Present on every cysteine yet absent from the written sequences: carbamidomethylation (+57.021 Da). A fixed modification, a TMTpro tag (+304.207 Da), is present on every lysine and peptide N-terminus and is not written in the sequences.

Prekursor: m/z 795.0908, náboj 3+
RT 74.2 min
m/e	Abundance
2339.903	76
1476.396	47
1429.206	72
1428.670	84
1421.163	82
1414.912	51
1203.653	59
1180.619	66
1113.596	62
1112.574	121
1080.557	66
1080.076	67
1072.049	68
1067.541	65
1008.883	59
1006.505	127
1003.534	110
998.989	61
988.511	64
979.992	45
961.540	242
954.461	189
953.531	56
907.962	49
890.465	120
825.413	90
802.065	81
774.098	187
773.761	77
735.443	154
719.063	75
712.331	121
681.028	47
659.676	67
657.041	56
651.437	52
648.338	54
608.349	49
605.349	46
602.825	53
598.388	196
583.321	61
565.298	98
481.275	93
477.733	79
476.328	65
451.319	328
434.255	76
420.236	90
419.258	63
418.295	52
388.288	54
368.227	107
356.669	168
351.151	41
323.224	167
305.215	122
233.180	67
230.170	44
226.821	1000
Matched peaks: y1 = 451.319; y2 = 598.388; y3 = 735.443; y3^2 = 368.227; y5 = 961.540; y5^2 = 481.275; y7 = 1203.653; b1 = 434.255; b2 = 565.298; b3 = 712.331; b4 = 825.413; b5 = 954.461; b6 = 1067.541; b7 = 1180.619; b3-CH4SO = 648.338; b5-CH4SO = 890.465; prec-CH4SO^3 = 773.761; tag ion = 305.215; prec-CH4SO^3 iso1 = 774.098
Top hit: EMM(ox)LELINQPEHFK 95%
Modified residues: oxidation on M3 | Molecular formula: C94[13C]14H173N21[15N]4O30S2 | Monoisotopic mass: 2382.2573 Da | Bond coverage: 11 of 13 | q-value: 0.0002 | Residues whose order the peaks leave open: N8-Q9, P10-E11

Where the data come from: The proteins had been digested by trypsin. MS used: Orbitrap Fusion Lumos.